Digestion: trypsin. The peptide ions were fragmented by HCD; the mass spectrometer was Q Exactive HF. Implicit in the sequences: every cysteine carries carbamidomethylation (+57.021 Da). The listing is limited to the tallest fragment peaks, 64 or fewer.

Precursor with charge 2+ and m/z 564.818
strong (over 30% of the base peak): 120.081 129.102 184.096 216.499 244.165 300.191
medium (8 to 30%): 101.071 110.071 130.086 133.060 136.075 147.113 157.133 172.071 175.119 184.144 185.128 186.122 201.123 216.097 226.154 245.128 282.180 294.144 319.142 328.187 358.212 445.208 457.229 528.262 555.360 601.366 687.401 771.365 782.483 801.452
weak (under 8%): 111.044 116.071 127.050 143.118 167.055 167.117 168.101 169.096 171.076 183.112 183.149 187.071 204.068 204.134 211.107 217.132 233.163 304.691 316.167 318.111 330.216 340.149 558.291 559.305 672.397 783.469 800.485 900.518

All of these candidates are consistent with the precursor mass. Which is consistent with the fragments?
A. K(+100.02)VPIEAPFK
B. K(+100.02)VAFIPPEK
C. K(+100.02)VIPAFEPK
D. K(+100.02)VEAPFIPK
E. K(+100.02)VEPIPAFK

D

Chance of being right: 0.99
Ions assigned:
Imm-F: 120.081
y1-H2O: 129.102
y1-NH3: 130.086
y1: 147.113
a1: 201.123
y2-H2O: 226.154
y2: 244.165
a2: 300.191
int. APF: 316.167
b2: 328.187
int. PFI: 358.212
int. EAPF: 445.208
b3: 457.229
b4: 528.262
y5: 601.366
y6: 672.397
y7: 801.452
y8: 900.518